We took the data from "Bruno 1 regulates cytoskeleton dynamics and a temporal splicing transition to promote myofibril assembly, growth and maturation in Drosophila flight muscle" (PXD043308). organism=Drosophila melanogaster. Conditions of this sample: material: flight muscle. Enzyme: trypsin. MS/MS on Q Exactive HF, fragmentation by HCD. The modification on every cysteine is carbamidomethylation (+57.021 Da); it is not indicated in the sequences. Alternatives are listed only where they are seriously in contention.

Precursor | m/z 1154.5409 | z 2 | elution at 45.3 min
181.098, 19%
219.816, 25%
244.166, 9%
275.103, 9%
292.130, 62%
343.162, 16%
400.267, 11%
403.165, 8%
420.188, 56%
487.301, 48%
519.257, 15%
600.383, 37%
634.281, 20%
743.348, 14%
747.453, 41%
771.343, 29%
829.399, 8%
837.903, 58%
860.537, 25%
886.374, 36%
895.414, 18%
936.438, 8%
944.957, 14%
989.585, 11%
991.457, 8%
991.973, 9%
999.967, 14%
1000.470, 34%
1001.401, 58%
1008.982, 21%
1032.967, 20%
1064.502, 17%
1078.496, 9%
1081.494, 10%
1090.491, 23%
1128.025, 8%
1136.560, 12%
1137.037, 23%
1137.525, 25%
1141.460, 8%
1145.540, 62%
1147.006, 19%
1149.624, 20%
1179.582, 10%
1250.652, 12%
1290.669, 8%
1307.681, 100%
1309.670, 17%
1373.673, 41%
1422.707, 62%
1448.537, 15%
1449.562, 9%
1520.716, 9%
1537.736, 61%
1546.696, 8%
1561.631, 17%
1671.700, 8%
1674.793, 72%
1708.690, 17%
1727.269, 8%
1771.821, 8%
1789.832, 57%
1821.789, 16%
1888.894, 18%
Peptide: YQQVDHDDGTCELFISRPK
Estimated probability: 0.99
Modifications: only the fixed ones | Molecular formula: C99H150N28O34S | Matched intensity: 82% | Bonds covered: 17 of 18 | Source protein: Stretchin-Mlck, isoform R (Strn-Mlck, A1ZA73) | Taxon: Drosophila melanogaster
Peaks accounted for: 244.17 (y2), 275.10 (b2-NH3), 292.13 (b2), 343.16 (internal QVD), 400.27 (y3), 403.17 (b3-NH3), 420.19 (b3), 487.30 (y4), 519.26 (b4), 600.38 (y5), 634.28 (b5), 743.35 (a6), 747.45 (y6), 771.34 (b6), 829.40 (y14-NH3 2+), 837.90 (y14 2+), 860.54 (y7), 886.37 (b7), 895.41 (y15 2+), 936.44 (y16-NH3 2+), 944.96 (y16 2+), 989.59 (y8), 999.97 (y17-H2O 2+), 1000.47 (y17-NH3 2+), 1001.40 (b8), 1008.98 (y17 2+), 1032.97 (b17 2+), 1064.50 (y18-NH3 2+), 1081.49 (b18 2+), 1141.46 (b10-H2O), 1145.54 (prec-H2O 2+), 1149.62 (y9), 1250.65 (y10), 1290.67 (y11-NH3), 1307.68 (y11), 1422.71 (y12), 1448.54 (b12), 1520.72 (y13-NH3), 1537.74 (y13), 1561.63 (b13), 1674.79 (y14), 1708.69 (b14), 1771.82 (y15-H2O), 1789.83 (y15), 1821.79 (b15), 1888.89 (y16)